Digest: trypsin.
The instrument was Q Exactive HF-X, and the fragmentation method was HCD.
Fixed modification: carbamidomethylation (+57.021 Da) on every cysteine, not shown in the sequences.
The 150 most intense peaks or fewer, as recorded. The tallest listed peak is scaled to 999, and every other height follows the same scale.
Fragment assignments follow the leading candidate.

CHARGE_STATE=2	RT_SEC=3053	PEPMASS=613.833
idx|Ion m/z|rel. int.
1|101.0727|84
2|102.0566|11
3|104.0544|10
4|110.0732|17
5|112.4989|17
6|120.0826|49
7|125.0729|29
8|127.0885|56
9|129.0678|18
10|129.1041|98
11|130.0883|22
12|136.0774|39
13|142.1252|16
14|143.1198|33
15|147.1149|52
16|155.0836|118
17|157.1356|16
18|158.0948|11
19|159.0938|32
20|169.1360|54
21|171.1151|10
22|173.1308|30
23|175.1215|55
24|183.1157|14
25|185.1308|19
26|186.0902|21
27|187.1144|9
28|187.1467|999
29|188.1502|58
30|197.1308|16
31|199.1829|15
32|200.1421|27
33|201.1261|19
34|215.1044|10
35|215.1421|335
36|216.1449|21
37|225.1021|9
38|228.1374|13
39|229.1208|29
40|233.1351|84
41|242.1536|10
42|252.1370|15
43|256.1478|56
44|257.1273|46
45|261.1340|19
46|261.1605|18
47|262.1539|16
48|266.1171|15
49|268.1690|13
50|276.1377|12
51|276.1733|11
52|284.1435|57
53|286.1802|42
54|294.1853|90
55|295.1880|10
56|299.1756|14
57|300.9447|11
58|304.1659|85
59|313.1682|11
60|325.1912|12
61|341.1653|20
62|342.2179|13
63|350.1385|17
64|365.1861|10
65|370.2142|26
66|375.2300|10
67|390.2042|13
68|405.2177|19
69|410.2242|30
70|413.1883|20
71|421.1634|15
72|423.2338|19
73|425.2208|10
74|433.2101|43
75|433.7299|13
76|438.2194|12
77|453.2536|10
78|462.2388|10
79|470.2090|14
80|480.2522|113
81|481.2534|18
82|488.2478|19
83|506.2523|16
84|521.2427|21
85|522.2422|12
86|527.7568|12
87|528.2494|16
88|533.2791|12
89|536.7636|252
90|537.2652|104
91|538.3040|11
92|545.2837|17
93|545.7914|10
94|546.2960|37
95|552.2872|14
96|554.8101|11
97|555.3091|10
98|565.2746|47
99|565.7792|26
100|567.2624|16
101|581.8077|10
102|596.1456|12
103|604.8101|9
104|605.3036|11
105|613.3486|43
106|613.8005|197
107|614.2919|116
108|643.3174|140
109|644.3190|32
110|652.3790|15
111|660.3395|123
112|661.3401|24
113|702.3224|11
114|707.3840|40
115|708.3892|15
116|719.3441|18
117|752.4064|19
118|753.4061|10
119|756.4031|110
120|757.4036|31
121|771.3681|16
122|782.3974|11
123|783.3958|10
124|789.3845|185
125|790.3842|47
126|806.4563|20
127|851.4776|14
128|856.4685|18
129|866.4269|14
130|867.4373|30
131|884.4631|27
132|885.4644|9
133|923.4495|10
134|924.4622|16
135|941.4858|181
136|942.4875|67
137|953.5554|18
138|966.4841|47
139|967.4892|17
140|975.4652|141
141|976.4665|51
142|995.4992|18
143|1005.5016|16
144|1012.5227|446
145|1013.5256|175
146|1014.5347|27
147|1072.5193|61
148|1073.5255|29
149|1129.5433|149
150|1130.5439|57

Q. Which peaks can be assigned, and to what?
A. y1+ 147.11; y2+ 294.19; y3+ 423.23; y4+ 480.25; y5+ 643.32; y6+ 756.40; y7+ 884.46; y8+ 941.49; y9+ 1012.52; b2+ 215.14; b3+ 286.18; y1-H2O+ 129.10; y1-NH3+ 130.09; y2-H2O+ 276.17; y3-H2O+ 405.22; y4-H2O+ 462.24; y7-NH3+ 867.44; y7-H2O++ 433.73; y8-NH3+ 924.46; y9-NH3+ 995.50; b2-H2O+ 197.13; b3-H2O+ 268.17; b4-H2O+ 325.19; b5-H2O+ 453.25; a2+ 187.15; int. AG 129.07; int. LA-CO 157.14; int. GQ-CO 158.09; int. LA 185.13; int. GQ 186.09; int. QL 242.15; int. AGQ 257.13; int. GQL 299.18; int. YGE 350.14; int. LAGQ 370.21; immonium Q 101.07; immonium E 102.06; immonium F 120.08; immonium Y 136.08; a2+ isotope 188.15; b2+ isotope 216.14; y2+ isotope 295.19; y4+ isotope 481.25; y5+ isotope 644.32; y6+ isotope 757.40; y7+ isotope 885.46; y8+ isotope 942.49; y9+ isotope 1013.53; y9+ 2nd isotope 1014.53

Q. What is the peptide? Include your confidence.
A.
#1 TLAGQLYGEFK	firm

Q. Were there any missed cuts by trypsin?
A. None.

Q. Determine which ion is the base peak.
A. m/z 187.1467 is assigned as a2+, that is, the first 2 residues (TL), charge 1+, minus CO.

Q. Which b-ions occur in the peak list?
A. b2 and b3.

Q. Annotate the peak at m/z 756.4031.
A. The annotation at m/z 756.4031 is y6+, which stands for the last 6 residues (LYGEFK), charge 1+.